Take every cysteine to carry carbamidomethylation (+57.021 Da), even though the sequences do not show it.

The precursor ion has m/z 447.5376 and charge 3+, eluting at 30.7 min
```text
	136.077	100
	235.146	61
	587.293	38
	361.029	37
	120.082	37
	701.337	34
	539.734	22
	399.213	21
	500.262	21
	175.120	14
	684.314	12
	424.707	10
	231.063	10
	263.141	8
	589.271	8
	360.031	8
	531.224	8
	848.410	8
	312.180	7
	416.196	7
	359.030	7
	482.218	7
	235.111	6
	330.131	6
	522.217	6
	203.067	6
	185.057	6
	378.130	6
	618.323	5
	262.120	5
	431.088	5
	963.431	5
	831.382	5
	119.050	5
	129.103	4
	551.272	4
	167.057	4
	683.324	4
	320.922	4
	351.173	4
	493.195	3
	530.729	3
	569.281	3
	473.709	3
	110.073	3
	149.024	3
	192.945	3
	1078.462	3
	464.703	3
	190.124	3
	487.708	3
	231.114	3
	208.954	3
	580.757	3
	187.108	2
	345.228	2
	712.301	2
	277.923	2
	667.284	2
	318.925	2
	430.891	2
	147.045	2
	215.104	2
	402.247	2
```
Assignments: y1 +R (175.120), y2 +H (312.180), y3 +S (399.213), y4 +T (500.262), y5 +S (587.293), y6 +N (701.337), y6++ (351.173), y7 +F (848.410), y7++ (424.707), y8 +D (963.431), y8++ (482.218), y9 +D (1078.462), y9++ (539.734), y10++ +V (589.271), b2 +YV (263.141), b4 +DD (493.195), y5-H2O (569.281), y6-H2O (683.324), y6-NH3 (684.314), y7-NH3 (831.382), y7-NH3++ (416.196), y8-NH3++ (473.709), y9-H2O++ (530.729), y9-NH3++ (531.224), y10-NH3++ (580.757), a2 (235.146), VD-CO internal (187.108), DD-CO internal (203.067), VD internal (215.104), DD internal (231.063), FN internal (262.120), VDD internal (330.131), DDF internal (378.130), imm H (110.073), imm F (120.082), imm Y (136.077)
Best match: YVDDFNSTSHR
P(correct): 99%
PTMs: none | Calculated monoisotopic mass: 1339.5793 Da | From protein: Centrosomal protein 43 (CEP43, O95684) | Organism: Homo sapiens | Observed mass: 1339.591 Da | Order not fixed by the main ion series: none

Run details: Organism(s): Homo sapiens. Fragmentation was carried out by HCD.